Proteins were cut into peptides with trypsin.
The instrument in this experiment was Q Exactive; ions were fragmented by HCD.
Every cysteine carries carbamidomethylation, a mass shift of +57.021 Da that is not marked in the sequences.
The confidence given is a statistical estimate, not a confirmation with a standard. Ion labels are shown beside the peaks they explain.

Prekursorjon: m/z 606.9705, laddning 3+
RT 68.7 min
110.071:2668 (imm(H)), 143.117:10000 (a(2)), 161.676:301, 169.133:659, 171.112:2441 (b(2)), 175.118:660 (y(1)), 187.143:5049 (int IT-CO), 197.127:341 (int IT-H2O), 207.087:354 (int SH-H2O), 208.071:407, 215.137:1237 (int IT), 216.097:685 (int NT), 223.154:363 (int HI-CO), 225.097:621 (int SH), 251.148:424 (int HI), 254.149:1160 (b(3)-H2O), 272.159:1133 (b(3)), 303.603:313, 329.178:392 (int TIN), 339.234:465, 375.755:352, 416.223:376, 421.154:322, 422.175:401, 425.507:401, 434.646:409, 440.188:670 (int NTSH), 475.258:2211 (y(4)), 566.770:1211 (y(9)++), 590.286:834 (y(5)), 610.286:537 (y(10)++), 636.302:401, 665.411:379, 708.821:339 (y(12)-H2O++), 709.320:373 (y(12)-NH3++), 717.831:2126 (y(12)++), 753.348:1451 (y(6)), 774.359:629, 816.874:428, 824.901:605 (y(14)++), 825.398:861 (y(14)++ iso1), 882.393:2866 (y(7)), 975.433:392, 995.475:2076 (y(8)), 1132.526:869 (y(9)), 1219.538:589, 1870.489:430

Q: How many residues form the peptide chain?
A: It has 16 residues.

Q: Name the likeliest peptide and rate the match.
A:
* GITINTSHIEYDTQAR, secure

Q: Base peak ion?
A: Ion: a(2). m/z: 143.117. Corresponds to the first 2 residues (GI), charge 1+, minus CO.

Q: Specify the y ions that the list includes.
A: y1, y4, y5, y6, y7, y8, y9, y10, y12 and y14.